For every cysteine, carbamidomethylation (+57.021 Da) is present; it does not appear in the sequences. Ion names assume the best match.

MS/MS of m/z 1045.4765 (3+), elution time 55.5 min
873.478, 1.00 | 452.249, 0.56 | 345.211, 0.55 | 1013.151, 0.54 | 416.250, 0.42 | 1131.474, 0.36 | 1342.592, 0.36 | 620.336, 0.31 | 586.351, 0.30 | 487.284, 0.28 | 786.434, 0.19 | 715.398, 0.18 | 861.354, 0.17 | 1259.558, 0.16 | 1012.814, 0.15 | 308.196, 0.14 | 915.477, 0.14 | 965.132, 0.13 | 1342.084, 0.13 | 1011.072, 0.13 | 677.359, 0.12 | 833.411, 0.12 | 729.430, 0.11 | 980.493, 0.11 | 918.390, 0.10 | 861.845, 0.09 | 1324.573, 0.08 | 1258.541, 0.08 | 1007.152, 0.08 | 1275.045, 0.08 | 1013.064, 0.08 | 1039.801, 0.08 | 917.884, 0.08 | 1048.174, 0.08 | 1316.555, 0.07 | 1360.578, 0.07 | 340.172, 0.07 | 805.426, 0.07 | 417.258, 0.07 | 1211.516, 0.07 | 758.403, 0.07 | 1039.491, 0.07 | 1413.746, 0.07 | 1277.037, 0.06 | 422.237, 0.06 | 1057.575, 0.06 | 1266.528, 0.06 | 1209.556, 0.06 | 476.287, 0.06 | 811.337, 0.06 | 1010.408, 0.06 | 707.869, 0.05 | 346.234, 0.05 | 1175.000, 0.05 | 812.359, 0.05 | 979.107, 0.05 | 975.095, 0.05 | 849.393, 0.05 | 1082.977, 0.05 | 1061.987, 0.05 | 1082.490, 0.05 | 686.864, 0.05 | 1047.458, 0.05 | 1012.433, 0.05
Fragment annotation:
- b10, 873.48
- b5, 452.25
- y3, 345.21
- y4, 416.25
- y20²⁺, 1131.47
- y25²⁺ isotope, 1342.59
- b7, 620.34
- y6, 586.35
- y5, 487.28
- y8, 786.43
- y7, 715.40
- y15²⁺, 861.35
- precursor-H3PO4³⁺, 1012.81
- int(PPL), 308.20
- y9, 915.48
- y25²⁺, 1342.08
- b8, 677.36
- y16²⁺ isotope, 918.39
- precursor-NH3³⁺, 1039.80
- y16²⁺, 917.88
- b15, 1413.75
- int(PAGPV), 422.24
- b12, 1057.58
- int(PPLPA), 476.29
- y15-H3PO4²⁺, 812.36
- y20-H3PO4²⁺, 1082.49
Ranking:
1. GSPPLPAGPVPSQDITLS[Phospho]S[Phospho]EEEAEVAAPTK, probability 0.45
2. GSPPLPAGPVPSQDIT[Phospho]LSS[Phospho]EEEAEVAAPTK, probability 0.30
3. GSPPLPAGPVPSQDIT[Phospho]LS[Phospho]SEEEAEVAAPTK, probability 0.15
From protein: Rab-like protein 6 (RABL6, Q3YEC7)
Residues: 453-482
Organism: Homo sapiens
Observed mass: 3133.408 Da

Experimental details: The sample originates from Homo sapiens. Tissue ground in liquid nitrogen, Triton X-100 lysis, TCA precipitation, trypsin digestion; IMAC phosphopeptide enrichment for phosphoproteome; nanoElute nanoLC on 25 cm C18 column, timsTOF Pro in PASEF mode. The protease here was trypsin.